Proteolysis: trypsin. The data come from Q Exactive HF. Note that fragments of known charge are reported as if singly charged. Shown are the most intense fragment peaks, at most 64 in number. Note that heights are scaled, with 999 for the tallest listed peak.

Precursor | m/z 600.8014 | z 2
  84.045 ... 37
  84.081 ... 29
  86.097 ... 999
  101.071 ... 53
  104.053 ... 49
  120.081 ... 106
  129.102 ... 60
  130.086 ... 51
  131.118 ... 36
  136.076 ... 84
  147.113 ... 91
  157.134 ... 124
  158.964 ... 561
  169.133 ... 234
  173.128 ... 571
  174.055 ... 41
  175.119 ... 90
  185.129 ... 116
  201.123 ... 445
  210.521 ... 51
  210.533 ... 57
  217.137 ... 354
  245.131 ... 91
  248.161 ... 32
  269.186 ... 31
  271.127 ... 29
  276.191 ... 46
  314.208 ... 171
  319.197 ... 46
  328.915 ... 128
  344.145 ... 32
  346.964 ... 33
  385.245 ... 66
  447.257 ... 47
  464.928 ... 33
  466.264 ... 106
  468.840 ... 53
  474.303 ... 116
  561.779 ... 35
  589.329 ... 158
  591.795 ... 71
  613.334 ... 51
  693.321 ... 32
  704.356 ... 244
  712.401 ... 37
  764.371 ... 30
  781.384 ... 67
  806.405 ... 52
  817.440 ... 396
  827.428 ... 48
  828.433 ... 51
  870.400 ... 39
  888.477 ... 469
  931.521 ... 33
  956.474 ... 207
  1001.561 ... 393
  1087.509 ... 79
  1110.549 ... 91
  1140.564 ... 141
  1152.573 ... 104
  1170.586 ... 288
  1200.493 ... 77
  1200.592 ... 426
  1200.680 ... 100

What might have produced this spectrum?
IMEDVFFATK (prob. 0.99)

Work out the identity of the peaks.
[(84.045, "immonium E-H2O"), (84.081, "immonium K-NH3"), (86.097, "immonium L/I"), (104.053, "immonium M"), (120.081, "immonium F"), (129.102, "y1-H2O"), (130.086, "y1-NH3"), (147.113, "y1"), (217.137, "a2"), (245.131, "b2"), (248.161, "y2"), (319.197, "y3"), (344.145, "EDV internal"), (466.264, "y4"), (591.795, "parent-H2O^2"), (613.334, "y5"), (712.401, "y6"), (827.428, "y7"), (828.433, "y7 iso1"), (956.474, "y8"), (1087.509, "y9"), (1200.592, "parent")]

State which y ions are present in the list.
y1, y2, y3, y4, y5, y6, y7, y8 and y9.

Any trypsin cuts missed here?
None.